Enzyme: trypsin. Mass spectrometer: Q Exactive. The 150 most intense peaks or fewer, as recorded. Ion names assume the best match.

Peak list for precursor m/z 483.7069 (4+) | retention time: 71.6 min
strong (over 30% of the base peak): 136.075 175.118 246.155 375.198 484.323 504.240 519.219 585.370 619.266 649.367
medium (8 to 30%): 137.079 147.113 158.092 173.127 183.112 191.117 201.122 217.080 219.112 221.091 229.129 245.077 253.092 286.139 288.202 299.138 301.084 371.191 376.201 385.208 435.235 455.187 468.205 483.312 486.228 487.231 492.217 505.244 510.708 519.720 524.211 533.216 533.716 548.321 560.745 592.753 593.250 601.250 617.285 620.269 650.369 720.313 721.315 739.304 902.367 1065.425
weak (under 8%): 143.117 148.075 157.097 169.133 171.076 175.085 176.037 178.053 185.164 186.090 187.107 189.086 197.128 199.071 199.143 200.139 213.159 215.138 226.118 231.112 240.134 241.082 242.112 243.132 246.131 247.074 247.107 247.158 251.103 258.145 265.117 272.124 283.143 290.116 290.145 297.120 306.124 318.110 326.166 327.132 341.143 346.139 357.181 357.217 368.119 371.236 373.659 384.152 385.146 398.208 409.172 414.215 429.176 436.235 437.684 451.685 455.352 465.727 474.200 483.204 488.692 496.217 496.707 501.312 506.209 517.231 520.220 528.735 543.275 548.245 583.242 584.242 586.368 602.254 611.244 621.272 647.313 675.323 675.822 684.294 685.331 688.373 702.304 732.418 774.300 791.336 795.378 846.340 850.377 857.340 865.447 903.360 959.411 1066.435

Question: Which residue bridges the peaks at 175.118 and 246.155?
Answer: Here the gap is 71.037, a match for alanine (A) with its residue mass of 71.037.

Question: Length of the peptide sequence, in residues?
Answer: The peptide has 16 residues.

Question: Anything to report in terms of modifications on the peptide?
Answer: No, there is none to report.

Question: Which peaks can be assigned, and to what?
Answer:
ion	m/z
y1 +R	175.118
y2 +A	246.155
y3 +E	375.198
y4 +E	504.240
y5 +D	619.266
y6 +T	720.313
b2 +HD	253.092
b3 +D	368.119
b4 +K	496.217
b5 +D	611.244
b5 2+	306.124
b6 +Y	774.300
b9 +YGA	1065.425
b9 2+	533.216
y1-NH3	158.092
y2-NH3	229.129
y4-H2O	486.228
y5-H2O	601.250
y6-H2O	702.304
b5-H2O 2+	297.120
b8-H2O 2+	488.692
b9-H2O 2+	524.211
a5	583.242
int. TD-CO	189.086
int. AF-CO	191.117
int. TD-H2O	199.071
int. TD	217.080
int. AF	219.112
int. YG	221.091
int. DE	245.077
int. YY-CO	299.138
int. YY	327.132
int. YYG	384.152
imm. Y	136.075
imm. Y M+1	137.079
y2 M+1	247.158
y3 M+1	376.201
y4-H2O M+1	487.231
y4 M+1	505.244
b9 2+ M+1	533.716
y5-H2O M+1	602.254
y5 M+1	620.269
y5 M+2	621.272
y6 M+1	721.315
b9 M+1	1066.435

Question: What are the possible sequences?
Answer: HDDKDYYGAFTDEEAR
Confidence: 99%
Could also be: none found

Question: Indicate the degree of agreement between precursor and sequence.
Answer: +0.8 ppm, based on a calculated m/z of 483.7065.

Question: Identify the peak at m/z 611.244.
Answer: Ion: b5. m/z: 611.244. Corresponds to the first 5 residues (HDDKD), charge 1+.

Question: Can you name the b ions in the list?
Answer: b2, b3, b4, b5, b6 and b9.

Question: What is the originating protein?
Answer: Nicotinamide riboside transporter 1 (NRT1, Q08485), residues 510 to 525 (not unique: other genes encoding it, 2).